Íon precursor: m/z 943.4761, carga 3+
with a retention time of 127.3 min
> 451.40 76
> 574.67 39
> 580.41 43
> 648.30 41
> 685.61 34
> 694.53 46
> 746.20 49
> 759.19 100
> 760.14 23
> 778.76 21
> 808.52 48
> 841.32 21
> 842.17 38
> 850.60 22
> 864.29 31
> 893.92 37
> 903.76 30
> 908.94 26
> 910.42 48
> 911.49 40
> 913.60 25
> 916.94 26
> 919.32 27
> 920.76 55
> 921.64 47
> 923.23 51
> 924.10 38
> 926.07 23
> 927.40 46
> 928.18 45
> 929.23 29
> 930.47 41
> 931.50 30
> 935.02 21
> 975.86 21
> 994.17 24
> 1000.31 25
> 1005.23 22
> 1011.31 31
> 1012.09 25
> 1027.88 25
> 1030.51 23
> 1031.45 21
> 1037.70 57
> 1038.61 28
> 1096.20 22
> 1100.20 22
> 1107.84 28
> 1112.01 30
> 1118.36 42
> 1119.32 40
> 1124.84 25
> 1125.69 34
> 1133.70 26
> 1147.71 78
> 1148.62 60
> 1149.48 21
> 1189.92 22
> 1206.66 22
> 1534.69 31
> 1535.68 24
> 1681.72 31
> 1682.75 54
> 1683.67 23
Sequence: [+304.2071]-IM[+15.9949]QDFESDTFFPEIDLEK[+304.2071] (0.90)
Mods: a TMTpro tag on the N-terminus, oxidation on M2 and a TMTpro tag on K18
Precursor mass error: -2.1 ppm
Share of listed intensity explained: 26%
Cleavages seen: 6 of 17
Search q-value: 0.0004
Source protein: Dihydrofolate reductase (DHFR, P00374)
Position in protein: 139-156
Measured neutral mass: 2827.406 Da
Peak assignments: 1147.71 = y7, 451.40 = y1, 1148.62 = y7 isotope, 808.52 = y4 or b4, 921.64 = y5, 694.53 = b9 2+, 580.41 = y2, 685.61 = b9-H2O 2+, 1681.72 = b11, 1011.31 = y14 2+ or b14 2+, 1534.69 = b10, 1535.68 = b10 isotope, 1189.92 = b17 2+, 841.32 = b11 2+

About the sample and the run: The sample was sourced from Homo sapiens. Sample conditions: strain: HEK293T; material: cultured cells; extract: AHA-labelled newly synthesized proteins, streptavidin enrichment. Digest: trypsin. Setup: Orbitrap Fusion Lumos, CID. Fragment tolerance: 0.5 m/z.